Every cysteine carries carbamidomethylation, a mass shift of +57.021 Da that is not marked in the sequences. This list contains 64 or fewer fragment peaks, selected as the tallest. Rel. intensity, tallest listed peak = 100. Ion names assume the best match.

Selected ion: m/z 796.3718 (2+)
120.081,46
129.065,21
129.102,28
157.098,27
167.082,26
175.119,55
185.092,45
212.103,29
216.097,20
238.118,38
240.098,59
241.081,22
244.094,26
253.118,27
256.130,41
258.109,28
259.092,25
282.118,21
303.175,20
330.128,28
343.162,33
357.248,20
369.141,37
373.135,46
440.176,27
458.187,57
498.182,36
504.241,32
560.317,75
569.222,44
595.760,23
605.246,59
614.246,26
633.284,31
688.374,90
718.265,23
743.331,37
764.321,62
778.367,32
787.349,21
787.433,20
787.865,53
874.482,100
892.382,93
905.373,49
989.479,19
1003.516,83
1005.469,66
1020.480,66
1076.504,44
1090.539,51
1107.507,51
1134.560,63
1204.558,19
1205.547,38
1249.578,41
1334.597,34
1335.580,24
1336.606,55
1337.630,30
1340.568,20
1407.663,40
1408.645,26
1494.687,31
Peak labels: y(1)+ = 175.119, y(2)+ = 303.175, y(5)+ = 560.317, y(6)+ = 688.374, y(7)+ = 787.433, y(8)+ = 874.482, y(9)+ = 1003.516, y(10)+ = 1134.560, y(11)+ = 1249.578, y(12)+ = 1336.606, y(13)+ = 1407.663, y(14)+ = 1494.687, b(2)+ = 185.092, b(3)+ = 256.130, b(4)+ = 343.162, b(5)+ = 458.187, b(7)+ = 718.265, b(2)-H2O+ = 167.082, b(3)-H2O+ = 238.118, b(5)-H2O+ = 440.176, a(2)+ = 157.098, precursor-NH3++ = 787.865
Likeliest peptide: PSASDMESVQGSIQR
Est. probability: 99%
Other candidates: -
PTMs: none; Error: -1.1 ppm; Bonds covered: 12 of 14; Peptide ends: one end was not made by the enzyme; Order taken from the database: G11-I13

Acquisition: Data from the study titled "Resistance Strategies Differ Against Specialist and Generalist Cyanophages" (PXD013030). Recorded for this sample: organism: Synechococcus; treatment: cyanophage infection. Digestion: trypsin. The instrument was Q Exactive, and the fragmentation method was HCD.